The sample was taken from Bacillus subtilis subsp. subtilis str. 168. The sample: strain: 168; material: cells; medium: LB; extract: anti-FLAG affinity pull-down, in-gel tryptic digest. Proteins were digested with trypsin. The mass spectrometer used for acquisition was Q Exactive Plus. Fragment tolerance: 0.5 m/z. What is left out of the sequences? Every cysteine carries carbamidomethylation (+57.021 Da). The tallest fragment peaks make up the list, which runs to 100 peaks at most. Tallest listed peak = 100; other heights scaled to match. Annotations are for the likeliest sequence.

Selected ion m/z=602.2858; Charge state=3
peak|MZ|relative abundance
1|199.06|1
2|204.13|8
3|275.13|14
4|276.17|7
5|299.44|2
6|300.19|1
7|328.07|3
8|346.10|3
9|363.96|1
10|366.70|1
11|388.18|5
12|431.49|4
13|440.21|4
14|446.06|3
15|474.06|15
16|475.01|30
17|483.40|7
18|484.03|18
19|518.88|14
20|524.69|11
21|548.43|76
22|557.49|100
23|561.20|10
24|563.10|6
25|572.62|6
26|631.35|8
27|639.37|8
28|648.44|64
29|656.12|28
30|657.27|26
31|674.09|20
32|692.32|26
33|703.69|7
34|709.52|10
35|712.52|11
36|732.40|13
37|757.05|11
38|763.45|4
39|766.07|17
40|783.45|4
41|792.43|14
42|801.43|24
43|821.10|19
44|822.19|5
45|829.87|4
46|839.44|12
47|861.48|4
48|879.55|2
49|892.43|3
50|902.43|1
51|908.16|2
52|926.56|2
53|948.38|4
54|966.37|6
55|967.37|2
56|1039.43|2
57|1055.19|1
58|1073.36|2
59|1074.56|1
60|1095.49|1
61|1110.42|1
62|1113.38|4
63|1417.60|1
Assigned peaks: 204.13 -> y2; 275.13 -> y3; 388.18 -> y4; 631.35 -> y6; 732.40 -> y7; 879.55 -> y8; 440.21 -> y8++; 966.37 -> y9; 484.03 -> y9++; 557.49 -> y10++; 692.32 -> b6; 839.44 -> b7; 1417.60 -> b12; 709.52 -> b12++; 766.07 -> b13++; 801.43 -> b14++; 861.48 -> y8-H2O; 948.38 -> y9-H2O; 548.43 -> y10-H2O++; 648.44 -> y12-H2O++; 712.52 -> y13-H2O++; 346.10 -> b3-H2O; 561.20 -> b5-H2O; 757.05 -> b13-H2O++; 792.43 -> b14-H2O++; 821.10 -> b15-H2O++; 967.37 -> y9 isotope
Likeliest peptide: ESFQSIFSM[Oxidation]TNEIAGK
Estimated probability: 0.99
Modified residues: oxidation on M9 | Chemical formula: C78H121N19O28S | Monoisotopic mass: 1803.8349 Da | Neutral mass: 1803.836 Da